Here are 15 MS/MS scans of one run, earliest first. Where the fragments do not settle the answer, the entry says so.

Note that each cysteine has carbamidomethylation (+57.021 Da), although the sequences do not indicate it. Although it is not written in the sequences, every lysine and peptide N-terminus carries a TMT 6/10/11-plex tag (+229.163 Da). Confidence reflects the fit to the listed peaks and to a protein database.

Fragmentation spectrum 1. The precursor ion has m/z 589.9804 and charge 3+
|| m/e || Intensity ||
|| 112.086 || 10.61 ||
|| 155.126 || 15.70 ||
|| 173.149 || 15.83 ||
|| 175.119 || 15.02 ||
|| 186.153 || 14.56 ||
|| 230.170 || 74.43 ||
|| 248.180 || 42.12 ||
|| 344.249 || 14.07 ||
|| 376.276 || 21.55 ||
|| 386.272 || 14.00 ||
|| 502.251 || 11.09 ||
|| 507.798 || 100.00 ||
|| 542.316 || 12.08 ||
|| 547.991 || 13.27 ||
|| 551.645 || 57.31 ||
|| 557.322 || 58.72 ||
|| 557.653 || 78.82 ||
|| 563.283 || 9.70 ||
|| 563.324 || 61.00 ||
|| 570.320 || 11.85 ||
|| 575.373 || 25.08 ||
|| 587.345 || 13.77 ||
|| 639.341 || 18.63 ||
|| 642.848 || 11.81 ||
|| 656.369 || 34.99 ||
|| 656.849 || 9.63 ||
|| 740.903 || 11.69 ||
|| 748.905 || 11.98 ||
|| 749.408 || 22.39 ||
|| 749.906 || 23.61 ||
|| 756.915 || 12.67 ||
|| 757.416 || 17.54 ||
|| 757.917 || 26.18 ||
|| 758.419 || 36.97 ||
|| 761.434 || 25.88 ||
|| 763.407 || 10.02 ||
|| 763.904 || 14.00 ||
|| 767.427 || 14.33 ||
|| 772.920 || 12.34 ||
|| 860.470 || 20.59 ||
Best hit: RSNS[Phospho]PRGEAQK
Confidence: 99%
Peak assignments:
112.086  immonium R-NH3
230.170  tag ion
376.276  y1
386.272  b1
507.798  y7++
557.322  parent-H3PO4+++
557.653  parent-H3PO4+++ isotope
570.320  b3-NH3
575.373  y3
587.345  b3
642.848  y10-H3PO4++
656.369  b4-H3PO4
761.434  y5

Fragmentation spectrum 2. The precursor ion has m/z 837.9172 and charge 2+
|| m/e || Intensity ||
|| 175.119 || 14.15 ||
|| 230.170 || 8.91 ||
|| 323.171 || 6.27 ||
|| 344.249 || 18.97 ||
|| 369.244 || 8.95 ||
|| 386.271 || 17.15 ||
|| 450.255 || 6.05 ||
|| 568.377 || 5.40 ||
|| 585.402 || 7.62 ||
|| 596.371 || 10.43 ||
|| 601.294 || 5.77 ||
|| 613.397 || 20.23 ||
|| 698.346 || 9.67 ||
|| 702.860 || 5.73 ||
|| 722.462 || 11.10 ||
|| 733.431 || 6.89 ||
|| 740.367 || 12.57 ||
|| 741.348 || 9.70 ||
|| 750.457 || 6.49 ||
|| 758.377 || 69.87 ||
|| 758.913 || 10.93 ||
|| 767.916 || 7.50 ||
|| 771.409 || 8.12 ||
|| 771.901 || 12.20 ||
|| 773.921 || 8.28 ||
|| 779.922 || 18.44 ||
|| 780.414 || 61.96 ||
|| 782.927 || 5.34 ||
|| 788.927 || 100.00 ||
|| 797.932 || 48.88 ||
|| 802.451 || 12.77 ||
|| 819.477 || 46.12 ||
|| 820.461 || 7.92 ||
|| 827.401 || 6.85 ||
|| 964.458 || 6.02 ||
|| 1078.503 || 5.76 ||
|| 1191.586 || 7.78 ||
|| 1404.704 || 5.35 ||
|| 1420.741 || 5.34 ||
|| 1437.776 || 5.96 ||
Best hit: RLNHS[Phospho]PPQSSSR
Confidence: 95%
Peak assignments:
175.119  y1
230.170  tag ion
323.171  int. PPQ
386.271  b1
585.402  a3
596.371  b3-NH3
613.397  b3
698.346  b10-H2O++
722.462  a4
733.431  b4-NH3
740.367  y7-H2O
741.348  y7-NH3
750.457  b4
758.377  y7
788.927  parent-H3PO4++
819.477  b5-H3PO4
827.401  y8-H3PO4
964.458  y9-H3PO4
1078.503  y10-H3PO4
1191.586  y11-H3PO4

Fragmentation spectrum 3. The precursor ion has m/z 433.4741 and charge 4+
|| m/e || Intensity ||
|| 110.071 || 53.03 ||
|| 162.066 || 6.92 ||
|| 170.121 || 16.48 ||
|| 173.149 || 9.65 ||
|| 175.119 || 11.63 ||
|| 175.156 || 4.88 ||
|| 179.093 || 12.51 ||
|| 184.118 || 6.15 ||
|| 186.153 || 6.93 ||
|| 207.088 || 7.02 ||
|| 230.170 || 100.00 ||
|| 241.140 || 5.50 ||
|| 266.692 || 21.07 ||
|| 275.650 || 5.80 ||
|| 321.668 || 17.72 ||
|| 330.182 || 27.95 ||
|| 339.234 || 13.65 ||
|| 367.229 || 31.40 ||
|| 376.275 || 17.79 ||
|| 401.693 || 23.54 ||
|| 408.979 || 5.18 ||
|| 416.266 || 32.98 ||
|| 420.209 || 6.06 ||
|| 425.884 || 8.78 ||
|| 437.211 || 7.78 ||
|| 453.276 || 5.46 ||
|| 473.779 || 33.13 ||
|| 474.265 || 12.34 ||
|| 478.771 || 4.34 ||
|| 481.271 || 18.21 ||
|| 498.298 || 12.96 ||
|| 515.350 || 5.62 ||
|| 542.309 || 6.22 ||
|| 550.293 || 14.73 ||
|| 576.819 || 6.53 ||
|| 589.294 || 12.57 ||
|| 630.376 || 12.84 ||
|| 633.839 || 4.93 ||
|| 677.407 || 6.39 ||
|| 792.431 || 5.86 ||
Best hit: HNS[Phospho]HDALDRK
Confidence: 99%
Peak assignments:
110.071  immonium H
184.118  b1++
230.170  tag ion
241.140  b2++
266.692  y2++
275.650  b3-H3PO4++
339.234  a1
367.229  b1
376.275  y1
401.693  b5-H3PO4++
408.979  parent-H3PO4++++
416.266  y5++
437.211  b6-H3PO4++
453.276  a2
473.779  y6++
481.271  b2
515.350  y2-NH3
542.309  y7++
550.293  b3-H3PO4
576.819  y8-H3PO4++
630.376  y3-NH3
633.839  y9-H3PO4++

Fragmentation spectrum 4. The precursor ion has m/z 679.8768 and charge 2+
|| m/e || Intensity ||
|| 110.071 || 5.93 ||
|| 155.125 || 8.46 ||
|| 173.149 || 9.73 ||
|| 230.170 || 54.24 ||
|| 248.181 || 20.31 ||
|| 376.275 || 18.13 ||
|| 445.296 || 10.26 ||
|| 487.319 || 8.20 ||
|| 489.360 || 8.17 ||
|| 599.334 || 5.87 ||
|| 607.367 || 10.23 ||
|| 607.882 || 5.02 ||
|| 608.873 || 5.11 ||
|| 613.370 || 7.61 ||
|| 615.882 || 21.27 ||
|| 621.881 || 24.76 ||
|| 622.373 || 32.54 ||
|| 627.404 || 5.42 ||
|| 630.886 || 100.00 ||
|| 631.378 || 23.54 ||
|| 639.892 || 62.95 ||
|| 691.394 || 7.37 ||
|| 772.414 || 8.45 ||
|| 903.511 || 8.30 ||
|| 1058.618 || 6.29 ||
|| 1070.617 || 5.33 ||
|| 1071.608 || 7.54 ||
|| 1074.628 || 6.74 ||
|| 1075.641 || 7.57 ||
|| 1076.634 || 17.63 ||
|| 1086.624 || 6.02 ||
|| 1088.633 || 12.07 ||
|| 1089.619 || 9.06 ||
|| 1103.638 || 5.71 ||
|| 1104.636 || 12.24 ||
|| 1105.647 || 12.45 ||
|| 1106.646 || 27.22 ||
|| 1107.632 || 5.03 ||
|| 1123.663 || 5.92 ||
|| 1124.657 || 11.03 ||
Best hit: TRESS[Phospho]LK
Confidence: 60%
Close rivals: TRES[Phospho]SLK, probability 35%
Same sequence; the site is what is uncertain.
Peak assignments, assuming the first:
230.170  tag ion
376.275  y1
487.319  b2
489.360  y2
599.334  b3-NH3
630.886  parent-H3PO4++
772.414  b5-H3PO4

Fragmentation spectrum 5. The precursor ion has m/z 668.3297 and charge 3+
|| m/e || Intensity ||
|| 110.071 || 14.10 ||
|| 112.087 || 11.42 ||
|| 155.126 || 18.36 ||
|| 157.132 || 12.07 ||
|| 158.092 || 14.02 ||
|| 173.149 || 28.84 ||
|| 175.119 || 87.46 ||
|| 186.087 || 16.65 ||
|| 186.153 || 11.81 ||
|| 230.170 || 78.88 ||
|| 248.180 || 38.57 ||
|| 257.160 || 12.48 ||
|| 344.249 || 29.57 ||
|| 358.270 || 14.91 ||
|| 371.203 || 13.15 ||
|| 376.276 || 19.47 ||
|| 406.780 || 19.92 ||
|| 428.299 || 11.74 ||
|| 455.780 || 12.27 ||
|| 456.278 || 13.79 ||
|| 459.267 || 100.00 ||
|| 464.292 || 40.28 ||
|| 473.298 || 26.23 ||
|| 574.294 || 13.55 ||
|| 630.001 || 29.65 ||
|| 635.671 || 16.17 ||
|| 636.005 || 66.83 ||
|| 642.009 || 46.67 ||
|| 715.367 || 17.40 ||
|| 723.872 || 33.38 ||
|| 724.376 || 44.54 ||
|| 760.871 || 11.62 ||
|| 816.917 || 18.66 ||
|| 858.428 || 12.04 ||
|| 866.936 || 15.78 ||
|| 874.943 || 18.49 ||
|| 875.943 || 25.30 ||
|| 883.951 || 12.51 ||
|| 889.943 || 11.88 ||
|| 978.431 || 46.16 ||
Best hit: RKS[Phospho]DGSMEDANVR
Confidence: 90%
Peak assignments:
112.087  immonium R-NH3
158.092  y1-NH3
175.119  y1
230.170  tag ion
257.160  y2-NH3
358.270  a1
371.203  y3-NH3
406.780  b3-H3PO4++
459.267  y4
464.292  b4-H3PO4++
574.294  y5
635.671  parent-H3PO4+++
723.872  b9-H3PO4++
724.376  b9-H3PO4++ isotope
978.431  y9

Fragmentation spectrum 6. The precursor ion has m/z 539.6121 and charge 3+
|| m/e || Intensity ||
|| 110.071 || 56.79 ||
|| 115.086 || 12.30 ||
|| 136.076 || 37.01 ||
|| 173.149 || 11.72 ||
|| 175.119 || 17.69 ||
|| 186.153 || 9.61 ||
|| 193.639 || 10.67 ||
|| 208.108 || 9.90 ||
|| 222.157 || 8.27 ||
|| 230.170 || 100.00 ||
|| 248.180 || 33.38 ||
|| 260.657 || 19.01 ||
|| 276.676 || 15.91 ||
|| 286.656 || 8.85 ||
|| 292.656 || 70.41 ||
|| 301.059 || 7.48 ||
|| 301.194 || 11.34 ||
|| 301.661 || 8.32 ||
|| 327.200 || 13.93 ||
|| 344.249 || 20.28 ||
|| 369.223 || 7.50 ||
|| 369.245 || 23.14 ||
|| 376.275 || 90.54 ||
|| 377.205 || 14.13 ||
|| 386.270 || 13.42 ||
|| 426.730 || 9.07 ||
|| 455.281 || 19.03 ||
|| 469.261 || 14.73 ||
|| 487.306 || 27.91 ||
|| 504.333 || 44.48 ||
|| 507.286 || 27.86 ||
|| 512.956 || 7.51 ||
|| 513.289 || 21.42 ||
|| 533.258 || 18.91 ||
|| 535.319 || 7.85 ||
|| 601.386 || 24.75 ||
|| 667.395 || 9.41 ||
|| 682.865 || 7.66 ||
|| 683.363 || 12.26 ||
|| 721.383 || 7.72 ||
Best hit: RPS[Phospho]EGNYQK
Confidence: 98%
Peak assignments:
136.076  immonium Y
193.639  b1++
230.170  tag ion
276.676  b3-H3PO4++
376.275  y1
386.270  b1
426.730  b6-H3PO4++
487.306  y2-NH3
504.333  y2
667.395  y3

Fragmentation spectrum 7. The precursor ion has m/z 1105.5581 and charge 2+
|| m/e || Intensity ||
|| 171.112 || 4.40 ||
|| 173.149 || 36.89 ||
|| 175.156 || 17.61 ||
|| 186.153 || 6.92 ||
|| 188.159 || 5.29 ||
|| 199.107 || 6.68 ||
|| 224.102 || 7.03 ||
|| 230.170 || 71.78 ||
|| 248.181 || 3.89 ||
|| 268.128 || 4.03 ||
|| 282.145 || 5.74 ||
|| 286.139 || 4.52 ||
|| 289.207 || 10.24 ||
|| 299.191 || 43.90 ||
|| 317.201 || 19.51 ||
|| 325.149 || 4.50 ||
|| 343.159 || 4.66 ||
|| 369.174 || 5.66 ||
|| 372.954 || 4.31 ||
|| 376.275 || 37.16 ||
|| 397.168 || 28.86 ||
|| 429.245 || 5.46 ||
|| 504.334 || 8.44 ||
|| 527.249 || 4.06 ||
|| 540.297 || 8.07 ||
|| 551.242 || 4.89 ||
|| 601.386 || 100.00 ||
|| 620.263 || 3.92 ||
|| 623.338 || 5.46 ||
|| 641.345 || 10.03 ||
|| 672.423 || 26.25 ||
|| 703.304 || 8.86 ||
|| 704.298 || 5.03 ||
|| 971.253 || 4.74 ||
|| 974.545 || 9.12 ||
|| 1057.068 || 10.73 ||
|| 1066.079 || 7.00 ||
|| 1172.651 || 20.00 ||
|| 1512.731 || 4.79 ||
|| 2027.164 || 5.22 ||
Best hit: S[Phospho]PGSTPTTPTSSQAPQK
Confidence: 99%
Peak assignments:
171.112  int. TP-CO
199.107  int. TP
230.170  tag ion
268.128  int. STP-H2O
286.139  int. STP
343.159  int. PGST
369.174  a1
376.275  y1
397.168  b1
504.334  y2
540.297  b4-H3PO4
551.242  b3
601.386  y3
620.263  b4-H2O
641.345  b5-H3PO4
672.423  y4
974.545  y7
1172.651  y9

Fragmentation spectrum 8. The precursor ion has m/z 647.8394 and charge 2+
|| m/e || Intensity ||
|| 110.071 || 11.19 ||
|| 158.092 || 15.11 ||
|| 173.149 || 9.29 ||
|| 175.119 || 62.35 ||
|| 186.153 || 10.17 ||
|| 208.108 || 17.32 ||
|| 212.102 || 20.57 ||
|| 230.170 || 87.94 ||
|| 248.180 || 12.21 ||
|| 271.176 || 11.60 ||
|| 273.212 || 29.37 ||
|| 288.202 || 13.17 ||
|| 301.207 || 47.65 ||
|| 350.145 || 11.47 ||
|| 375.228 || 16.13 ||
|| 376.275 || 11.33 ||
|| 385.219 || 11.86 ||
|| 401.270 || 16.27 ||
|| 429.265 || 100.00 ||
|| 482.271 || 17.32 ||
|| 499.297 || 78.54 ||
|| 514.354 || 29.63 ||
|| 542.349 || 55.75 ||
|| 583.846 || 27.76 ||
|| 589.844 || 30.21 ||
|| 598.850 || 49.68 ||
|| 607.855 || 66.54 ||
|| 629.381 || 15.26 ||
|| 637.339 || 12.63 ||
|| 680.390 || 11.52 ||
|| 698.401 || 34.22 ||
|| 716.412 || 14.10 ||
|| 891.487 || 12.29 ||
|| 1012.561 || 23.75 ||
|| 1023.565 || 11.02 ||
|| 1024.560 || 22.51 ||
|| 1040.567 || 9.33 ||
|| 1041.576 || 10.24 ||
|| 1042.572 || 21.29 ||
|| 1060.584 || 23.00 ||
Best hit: AQISS[Phospho]PNLR
Confidence: 98%
Peak assignments:
158.092  y1-NH3
175.119  y1
212.102  int. PN
230.170  tag ion
271.176  y2-NH3
273.212  a1
288.202  y2
301.207  b1
385.219  y3-NH3
401.270  a2
429.265  b2
482.271  y4-NH3
499.297  y4
514.354  a3
542.349  b3
598.850  parent-H3PO4++
629.381  b4
698.401  b5-H3PO4

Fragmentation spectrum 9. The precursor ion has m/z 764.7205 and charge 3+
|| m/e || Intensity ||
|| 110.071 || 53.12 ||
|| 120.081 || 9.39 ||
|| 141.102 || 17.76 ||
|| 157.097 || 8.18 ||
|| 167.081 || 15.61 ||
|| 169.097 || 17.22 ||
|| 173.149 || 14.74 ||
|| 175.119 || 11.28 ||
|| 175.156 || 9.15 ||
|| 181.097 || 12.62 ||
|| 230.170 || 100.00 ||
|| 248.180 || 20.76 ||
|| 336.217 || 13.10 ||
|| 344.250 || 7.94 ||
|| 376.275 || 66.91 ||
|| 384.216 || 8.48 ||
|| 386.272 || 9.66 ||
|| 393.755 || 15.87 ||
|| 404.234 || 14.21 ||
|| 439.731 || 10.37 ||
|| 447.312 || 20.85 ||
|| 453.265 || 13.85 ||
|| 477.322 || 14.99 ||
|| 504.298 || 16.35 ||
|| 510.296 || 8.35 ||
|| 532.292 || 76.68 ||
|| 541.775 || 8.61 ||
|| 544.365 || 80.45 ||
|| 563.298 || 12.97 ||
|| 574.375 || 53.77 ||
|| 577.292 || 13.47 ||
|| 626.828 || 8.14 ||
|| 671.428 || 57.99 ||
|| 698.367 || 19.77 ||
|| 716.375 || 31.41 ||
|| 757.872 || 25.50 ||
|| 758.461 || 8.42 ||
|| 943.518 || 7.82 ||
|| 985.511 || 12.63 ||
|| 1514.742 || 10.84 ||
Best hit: SSQPSPTAVPAS[Phospho]DSPPTK
Confidence: 80%
Close rivals: SSQPSPTAVPASDS[Phospho]PPTK, probability 15%
Same sequence; the site is what is uncertain.
Peak assignments, assuming the first:
141.102  int. PA-CO
169.097  int. PA
230.170  tag ion
336.217  y4++
376.275  y1
404.234  b2
477.322  y2
504.298  a3
532.292  b3
574.375  y3
671.428  y4
698.367  b5-H2O
716.375  b5
758.461  y5
985.511  b8

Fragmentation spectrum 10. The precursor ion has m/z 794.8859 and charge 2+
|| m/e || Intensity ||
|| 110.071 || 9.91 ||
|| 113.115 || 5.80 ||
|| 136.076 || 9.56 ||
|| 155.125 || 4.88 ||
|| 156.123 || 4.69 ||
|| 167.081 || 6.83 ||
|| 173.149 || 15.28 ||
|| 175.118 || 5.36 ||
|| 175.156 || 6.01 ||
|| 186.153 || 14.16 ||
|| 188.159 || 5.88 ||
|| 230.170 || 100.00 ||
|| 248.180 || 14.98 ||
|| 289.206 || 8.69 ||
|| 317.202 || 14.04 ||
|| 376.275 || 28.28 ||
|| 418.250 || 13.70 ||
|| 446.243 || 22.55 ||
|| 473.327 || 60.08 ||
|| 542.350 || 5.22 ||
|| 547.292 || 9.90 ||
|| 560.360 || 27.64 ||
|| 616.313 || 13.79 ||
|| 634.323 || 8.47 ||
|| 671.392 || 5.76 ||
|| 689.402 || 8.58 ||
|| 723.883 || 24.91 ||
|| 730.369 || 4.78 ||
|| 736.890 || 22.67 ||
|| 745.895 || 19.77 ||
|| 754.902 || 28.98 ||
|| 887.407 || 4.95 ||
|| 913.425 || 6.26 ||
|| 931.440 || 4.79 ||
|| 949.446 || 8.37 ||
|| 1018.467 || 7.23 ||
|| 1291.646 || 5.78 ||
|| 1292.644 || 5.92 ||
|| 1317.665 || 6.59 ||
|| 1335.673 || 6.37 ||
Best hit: SETSWES[Phospho]PK
Confidence: 50%
Close rivals: SETS[Phospho]WESPK, probability 50%
Same sequence; the site is what is uncertain.
Peak assignments, assuming the first:
230.170  tag ion
289.206  a1
317.202  b1
376.275  y1
418.250  a2
446.243  b2
473.327  y2
542.350  y3-H3PO4
547.292  b3
616.313  b4-H2O
634.323  b4
671.392  y4-H3PO4
745.895  parent-H3PO4++
931.440  b6-H2O
949.446  b6
1018.467  b7-H3PO4

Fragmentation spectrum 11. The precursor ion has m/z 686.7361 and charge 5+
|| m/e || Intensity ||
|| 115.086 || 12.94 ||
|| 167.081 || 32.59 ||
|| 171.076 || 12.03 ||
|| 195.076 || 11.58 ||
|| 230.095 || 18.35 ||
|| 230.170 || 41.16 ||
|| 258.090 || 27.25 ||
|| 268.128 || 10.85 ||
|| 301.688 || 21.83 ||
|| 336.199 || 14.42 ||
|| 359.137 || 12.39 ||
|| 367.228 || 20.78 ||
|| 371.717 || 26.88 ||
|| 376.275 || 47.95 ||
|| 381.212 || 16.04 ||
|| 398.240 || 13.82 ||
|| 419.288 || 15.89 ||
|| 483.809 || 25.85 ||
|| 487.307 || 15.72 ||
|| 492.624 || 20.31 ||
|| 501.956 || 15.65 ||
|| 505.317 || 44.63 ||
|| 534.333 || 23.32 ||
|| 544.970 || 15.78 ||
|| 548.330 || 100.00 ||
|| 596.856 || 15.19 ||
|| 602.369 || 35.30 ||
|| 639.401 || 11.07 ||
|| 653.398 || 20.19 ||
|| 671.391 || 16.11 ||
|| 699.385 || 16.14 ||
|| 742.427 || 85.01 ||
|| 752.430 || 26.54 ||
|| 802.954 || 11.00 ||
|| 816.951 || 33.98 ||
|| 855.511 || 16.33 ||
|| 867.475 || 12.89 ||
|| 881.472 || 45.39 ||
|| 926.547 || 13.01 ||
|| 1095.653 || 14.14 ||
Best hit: HIKEEPLS[Phospho]EEEPCTSTAIAS[Phospho]PEK
Confidence: 99%
Peak assignments:
230.095  int. PC-CO
230.170  tag ion
258.090  int. PC
301.688  y3++
336.199  y4-H3PO4++
359.137  int. PCT
367.228  b1
371.717  y5-H3PO4++
376.275  y1
398.240  b6+++
419.288  b3++
483.809  b4++
487.307  y2-H2O
505.317  y2
548.330  b5++
596.856  b6++
602.369  y3
653.398  b7++
671.391  y4-H3PO4
742.427  y5-H3PO4
752.430  b9-H3PO4++
816.951  b10-H3PO4++
855.511  y6-H3PO4
881.472  b11-H3PO4++
926.547  y7-H3PO4
1095.653  b5

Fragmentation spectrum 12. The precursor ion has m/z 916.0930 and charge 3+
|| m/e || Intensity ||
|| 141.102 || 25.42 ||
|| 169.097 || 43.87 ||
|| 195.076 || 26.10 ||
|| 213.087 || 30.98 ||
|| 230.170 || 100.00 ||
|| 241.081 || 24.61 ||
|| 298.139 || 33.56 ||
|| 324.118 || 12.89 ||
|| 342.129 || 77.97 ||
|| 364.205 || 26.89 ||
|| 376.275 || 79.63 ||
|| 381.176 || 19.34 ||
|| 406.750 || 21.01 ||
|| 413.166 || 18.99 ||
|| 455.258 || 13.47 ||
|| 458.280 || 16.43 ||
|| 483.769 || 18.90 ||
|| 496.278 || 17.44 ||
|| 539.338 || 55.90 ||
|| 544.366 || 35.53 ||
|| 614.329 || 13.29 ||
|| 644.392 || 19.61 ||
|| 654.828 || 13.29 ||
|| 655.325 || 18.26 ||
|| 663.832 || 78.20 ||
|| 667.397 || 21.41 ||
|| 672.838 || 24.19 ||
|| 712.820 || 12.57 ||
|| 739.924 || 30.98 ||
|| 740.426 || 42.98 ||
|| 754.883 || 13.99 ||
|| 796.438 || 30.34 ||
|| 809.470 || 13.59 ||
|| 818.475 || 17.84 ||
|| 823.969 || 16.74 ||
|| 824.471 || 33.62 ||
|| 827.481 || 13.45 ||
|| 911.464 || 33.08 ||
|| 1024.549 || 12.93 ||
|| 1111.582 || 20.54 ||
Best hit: RTGS[Phospho]NISGASS[Phospho]DISLDEQYK
Confidence: 20%
Close rivals: RTGS[Phospho]NIS[Phospho]GASSDISLDEQYK, probability 15%; RTGS[Phospho]NISGAS[Phospho]SDISLDEQYK, probability 15%; RT[Phospho]GSNISGASS[Phospho]DISLDEQYK, probability 10%
Same sequence; the site is what is uncertain.
Peak assignments, assuming the first:
230.170  tag ion
364.205  b5-H3PO4++
376.275  y1
539.338  y2
667.397  y3
712.820  b12-H3PO4++
796.438  y4
911.464  y5
1024.549  y6
1111.582  y7

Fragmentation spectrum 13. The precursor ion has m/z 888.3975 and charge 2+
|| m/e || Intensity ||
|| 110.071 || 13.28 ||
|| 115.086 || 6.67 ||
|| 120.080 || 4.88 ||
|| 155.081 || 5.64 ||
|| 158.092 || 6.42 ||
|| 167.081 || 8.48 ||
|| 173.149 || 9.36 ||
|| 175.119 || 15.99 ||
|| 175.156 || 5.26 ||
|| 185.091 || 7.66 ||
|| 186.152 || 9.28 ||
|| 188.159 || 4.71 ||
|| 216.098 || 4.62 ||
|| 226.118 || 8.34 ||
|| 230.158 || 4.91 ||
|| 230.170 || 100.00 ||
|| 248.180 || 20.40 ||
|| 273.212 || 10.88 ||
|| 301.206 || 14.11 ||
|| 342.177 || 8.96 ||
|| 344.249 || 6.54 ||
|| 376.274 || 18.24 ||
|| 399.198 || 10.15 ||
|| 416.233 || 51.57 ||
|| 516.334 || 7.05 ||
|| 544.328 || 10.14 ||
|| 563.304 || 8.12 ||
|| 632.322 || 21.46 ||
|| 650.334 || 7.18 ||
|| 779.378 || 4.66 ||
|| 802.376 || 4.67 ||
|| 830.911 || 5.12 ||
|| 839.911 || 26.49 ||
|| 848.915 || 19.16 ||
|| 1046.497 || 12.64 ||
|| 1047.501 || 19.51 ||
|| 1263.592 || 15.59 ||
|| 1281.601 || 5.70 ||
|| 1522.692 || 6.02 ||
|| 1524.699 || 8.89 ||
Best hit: ADFS[Phospho]PFGNSQGPSR
Confidence: 99%
Peak assignments:
120.080  immonium F
158.092  y1-NH3
175.119  y1
230.170  tag ion
273.212  a1
301.206  b1
342.177  y3-NH3
399.198  y4-NH3
416.233  b2
563.304  b3
632.322  b4-H3PO4
802.376  y8
1046.497  y10
1047.501  b8-H3PO4

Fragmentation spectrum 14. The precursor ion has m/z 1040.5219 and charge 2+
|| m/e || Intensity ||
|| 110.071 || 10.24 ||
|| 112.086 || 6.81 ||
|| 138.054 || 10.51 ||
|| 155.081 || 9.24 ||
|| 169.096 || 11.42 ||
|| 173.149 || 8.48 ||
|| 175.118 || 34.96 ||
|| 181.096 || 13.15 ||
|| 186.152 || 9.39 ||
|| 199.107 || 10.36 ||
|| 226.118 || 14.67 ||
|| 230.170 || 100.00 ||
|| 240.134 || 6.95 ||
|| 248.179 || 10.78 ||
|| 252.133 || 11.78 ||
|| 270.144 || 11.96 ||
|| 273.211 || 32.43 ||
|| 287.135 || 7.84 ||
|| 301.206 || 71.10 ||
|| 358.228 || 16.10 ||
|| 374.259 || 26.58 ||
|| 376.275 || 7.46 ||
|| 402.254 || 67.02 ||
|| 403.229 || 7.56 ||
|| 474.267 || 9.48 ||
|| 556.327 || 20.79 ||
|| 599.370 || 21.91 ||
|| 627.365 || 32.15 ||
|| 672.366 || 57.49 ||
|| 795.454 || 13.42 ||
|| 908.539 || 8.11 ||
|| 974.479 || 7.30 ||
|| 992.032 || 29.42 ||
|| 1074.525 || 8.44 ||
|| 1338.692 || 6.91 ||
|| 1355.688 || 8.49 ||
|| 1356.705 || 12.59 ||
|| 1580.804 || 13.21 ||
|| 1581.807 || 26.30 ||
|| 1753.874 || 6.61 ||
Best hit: ATPGAPALTSMT[Phospho]PTAVER
Confidence: 60%
Close rivals: ATPGAPALTS[Phospho]MTPTAVER, probability 20%; ATPGAPALT[Phospho]SMTPTAVER, probability 20%
Same sequence; the site is what is uncertain.
Peak assignments, assuming the first:
112.086  immonium R-NH3
155.081  int. PG
169.096  int. AP
175.118  y1
181.096  int. TP-H2O
199.107  int. TP
226.118  int. PGA
230.170  tag ion
240.134  int. APA
252.133  int. PTA-H2O
270.144  int. PTA
273.211  a1
287.135  y2-NH3
301.206  b1
374.259  a2
402.254  b2
403.229  y3
474.267  y4
556.327  b4
599.370  a5
627.365  b5
672.366  y6
795.454  b7
908.539  b8
1074.525  y10-H3PO4
1355.688  y13-H3PO4
1580.804  y16-H3PO4

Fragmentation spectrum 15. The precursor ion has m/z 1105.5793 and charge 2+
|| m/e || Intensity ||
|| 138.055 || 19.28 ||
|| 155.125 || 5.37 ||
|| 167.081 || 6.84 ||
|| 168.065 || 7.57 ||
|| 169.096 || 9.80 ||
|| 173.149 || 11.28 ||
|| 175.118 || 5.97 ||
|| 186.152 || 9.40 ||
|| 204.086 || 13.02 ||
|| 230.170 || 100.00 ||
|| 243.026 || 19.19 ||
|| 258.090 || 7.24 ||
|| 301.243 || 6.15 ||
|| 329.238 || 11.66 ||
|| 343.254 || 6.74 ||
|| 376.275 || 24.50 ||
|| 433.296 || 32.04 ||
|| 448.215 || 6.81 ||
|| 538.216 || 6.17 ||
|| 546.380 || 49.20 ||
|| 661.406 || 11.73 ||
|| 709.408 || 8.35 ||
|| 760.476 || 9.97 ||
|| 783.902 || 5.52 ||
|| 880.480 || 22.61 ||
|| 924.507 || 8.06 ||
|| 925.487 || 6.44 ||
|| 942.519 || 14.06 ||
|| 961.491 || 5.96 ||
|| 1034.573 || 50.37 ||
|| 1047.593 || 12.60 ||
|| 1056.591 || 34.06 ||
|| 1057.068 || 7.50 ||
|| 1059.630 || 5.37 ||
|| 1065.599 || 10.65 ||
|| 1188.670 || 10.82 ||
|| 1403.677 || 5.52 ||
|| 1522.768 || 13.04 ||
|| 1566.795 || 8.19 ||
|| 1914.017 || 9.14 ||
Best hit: VTS[Phospho]RGPDEEAVVDLGK
Confidence: 50%
Close rivals: VT[Phospho]SRGPDEEAVVDLGK, probability 45%
Same sequence; the site is what is uncertain.
Peak assignments, assuming the first:
230.170  tag ion
301.243  a1
329.238  b1
376.275  y1
433.296  y2
546.380  y3
661.406  y4
760.476  y5
783.902  b13-H3PO4++
924.507  b7-H3PO4
1056.591  parent-H3PO4++
1059.630  y8
1188.670  y9
1566.795  b13-H3PO4

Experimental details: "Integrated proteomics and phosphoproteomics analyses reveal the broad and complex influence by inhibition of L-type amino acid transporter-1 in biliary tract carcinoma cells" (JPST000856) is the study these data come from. Origin (species): Homo sapiens. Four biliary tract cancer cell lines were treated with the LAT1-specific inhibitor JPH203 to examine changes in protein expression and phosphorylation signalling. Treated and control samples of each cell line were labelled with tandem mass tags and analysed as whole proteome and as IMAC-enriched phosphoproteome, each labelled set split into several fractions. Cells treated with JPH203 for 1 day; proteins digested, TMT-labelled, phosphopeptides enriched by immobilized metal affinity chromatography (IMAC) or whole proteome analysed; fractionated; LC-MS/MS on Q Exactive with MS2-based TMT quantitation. Experimental condition: strain: HuCCT1; material: biliary tract cancer cells; extract: IMAC phosphopeptide enrichment. Enzyme used for proteolysis: trypsin. Spectrometer: Q Exactive.